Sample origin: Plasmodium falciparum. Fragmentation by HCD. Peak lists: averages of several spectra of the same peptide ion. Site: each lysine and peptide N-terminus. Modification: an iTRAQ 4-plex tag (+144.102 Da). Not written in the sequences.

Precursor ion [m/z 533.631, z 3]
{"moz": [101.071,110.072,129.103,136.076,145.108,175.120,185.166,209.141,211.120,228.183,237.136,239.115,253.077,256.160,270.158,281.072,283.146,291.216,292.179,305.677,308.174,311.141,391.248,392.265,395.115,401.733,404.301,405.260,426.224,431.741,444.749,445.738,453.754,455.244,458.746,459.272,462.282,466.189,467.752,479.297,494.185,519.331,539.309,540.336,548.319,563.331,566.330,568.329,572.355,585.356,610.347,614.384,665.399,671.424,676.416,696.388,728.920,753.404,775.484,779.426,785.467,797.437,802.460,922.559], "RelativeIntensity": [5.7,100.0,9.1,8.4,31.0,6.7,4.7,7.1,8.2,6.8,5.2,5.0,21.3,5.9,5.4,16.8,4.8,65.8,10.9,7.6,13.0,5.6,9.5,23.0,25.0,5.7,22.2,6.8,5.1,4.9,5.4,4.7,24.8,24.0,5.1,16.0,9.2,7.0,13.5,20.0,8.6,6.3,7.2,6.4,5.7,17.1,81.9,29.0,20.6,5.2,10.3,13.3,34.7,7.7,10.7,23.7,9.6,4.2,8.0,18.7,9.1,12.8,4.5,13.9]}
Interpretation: YFIQTHVSSTK
Match confidence: very high
PTMs: only the fixed ones; Chemical formula: C68[13C]6H115N17[15N]2O20; Residues whose order the peaks leave open: none
Fragment annotation:
291.216 → y1
392.265 → y2
479.297 → y3
566.330 → y4
665.399 → y5
802.460 → y6
401.733 → y6^2
308.174 → b1
455.244 → b2
568.329 → b3
696.388 → b4
797.437 → b5
467.752 → b6^2
548.319 → y4-18
779.426 → b5-18
458.746 → b6-18^2
540.336 → a3
209.141 → internal HV-28
211.120 → internal TH-28
237.136 → internal HV
239.115 → internal TH
101.071 → imm(Q)
110.072 → imm(H)
136.076 → imm(Y)
145.108 → tag ion